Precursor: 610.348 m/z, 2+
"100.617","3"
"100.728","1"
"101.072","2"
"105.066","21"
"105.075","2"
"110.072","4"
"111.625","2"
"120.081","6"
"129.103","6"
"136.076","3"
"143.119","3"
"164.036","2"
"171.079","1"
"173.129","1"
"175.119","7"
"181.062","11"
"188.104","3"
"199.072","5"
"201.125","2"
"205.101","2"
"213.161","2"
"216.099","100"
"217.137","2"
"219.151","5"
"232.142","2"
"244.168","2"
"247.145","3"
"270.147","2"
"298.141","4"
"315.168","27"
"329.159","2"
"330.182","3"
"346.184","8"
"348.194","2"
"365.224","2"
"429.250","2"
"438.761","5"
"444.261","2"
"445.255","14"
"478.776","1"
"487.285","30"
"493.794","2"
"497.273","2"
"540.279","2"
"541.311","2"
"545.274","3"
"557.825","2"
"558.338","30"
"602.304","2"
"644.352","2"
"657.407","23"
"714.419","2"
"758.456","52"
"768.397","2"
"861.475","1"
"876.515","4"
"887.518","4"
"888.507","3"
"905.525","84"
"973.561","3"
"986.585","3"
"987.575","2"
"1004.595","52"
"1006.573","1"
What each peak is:
m/z 175.119: y1 +R
m/z 232.142: y2 +G
m/z 346.184: y3 +N
m/z 445.255: y4 +V
m/z 558.338: y5 +L
m/z 657.407: y6 +V
m/z 758.456: y7 +T
m/z 905.525: y8 +F
m/z 1004.595: y9 +V
m/z 216.099: b2 +SQ
m/z 315.168: b3 +V
m/z 329.159: y3-NH3
m/z 541.311: y5-NH3
m/z 887.518: y8-H2O
m/z 888.507: y8-NH3
m/z 444.261: y8-H2O(2+)
m/z 986.585: y9-H2O
m/z 987.575: y9-NH3
m/z 493.794: y9-H2O(2+)
m/z 557.825: y10-H2O(2+)
m/z 199.072: b2-NH3
m/z 298.141: b3-NH3
m/z 545.274: b5-H2O
m/z 188.104: a2
m/z 173.129: internal-TV-CO
m/z 201.125: internal-TV
m/z 213.161: internal-VL
m/z 219.151: internal-VF-CO
m/z 247.145: internal-VF
m/z 330.182: internal-VFT-H2O
m/z 348.194: internal-VFT
m/z 101.072: immonium Q
m/z 120.081: immonium F
Call: SQVFTVLVNGR, 0.99
Modified residues: none
Intensity explained: 78%
Backbone bonds with an ion: 9 of 10
Neutral mass: 1218.681 Da
Residues whose order the peaks leave open: S1-Q2

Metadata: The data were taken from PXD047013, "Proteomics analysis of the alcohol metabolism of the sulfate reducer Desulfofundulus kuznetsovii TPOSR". The sample was prepared from Desulfofundulus sp. TPOSR. Experimental condition: strain: TPOSR (DSM 110707); genome: GCF_011393055.1; material: cells; treatment: lactate (20 mM) as electron donor; time: mid-exponential phase. The protein sample was treated with trypsin for digestion. The peptide ions were fragmented by HCD; the mass spectrometer was Orbitrap Exploris 480.